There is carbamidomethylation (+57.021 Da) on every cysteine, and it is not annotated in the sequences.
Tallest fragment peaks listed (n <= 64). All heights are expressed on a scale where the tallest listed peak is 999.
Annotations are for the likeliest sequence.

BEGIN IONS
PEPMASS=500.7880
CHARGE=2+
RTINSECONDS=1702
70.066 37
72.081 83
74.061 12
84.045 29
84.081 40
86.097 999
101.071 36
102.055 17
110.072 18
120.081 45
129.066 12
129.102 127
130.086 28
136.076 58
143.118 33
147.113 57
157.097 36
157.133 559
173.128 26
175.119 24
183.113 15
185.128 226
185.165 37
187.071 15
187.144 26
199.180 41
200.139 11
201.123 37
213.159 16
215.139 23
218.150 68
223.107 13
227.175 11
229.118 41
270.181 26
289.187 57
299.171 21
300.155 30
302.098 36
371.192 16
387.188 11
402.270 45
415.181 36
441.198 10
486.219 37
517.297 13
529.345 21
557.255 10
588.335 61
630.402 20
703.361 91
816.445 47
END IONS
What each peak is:
- y1 +K, 147.11
- y2 +A, 218.15
- y3 +A, 289.19
- y4 +L, 402.27
- y5 +D, 517.30
- y6 +A, 588.34
- y7 +D, 703.36
- y8 +I, 816.45
- b2 +AL, 185.13
- y1-H2O, 129.10
- y1-NH3, 130.09
- y2-H2O, 200.14
- y2-NH3, 201.12
- a2, 157.13
- int. DA, 187.07
- int. LI-CO, 199.18
- int. LI, 227.18
- int. ID, 229.12
- int. IDA, 300.16
- int. DAD, 302.10
- int. ADLA, 371.19
- int. IDAD, 415.18
- imm(K-NH3), 84.08
- imm(L/I), 86.10
Call: ALIDADLAAK
P(correct): 99%
Modified residues: none | Matched intensity: 78% | Cleavages seen: 8 of 9 | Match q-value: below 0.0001 | Protein match: Regulator of ribonuclease activity A (rraA, B6EPM3) | Residues: 72-81 | Species: Aliivibrio salmonicida | Neutral mass: 999.561 Da | Stretches of unproven order: A1-L2

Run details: The sample under study is from Aliivibrio salmonicida LFI1238. Sample conditions: strain: LFI1238; medium: minimal medium with 1% beta-chitin as sole carbon source; time: mid-exponential phase. Proteins were digested with trypsin. The instrument was Q Exactive, and the fragmentation method was HCD.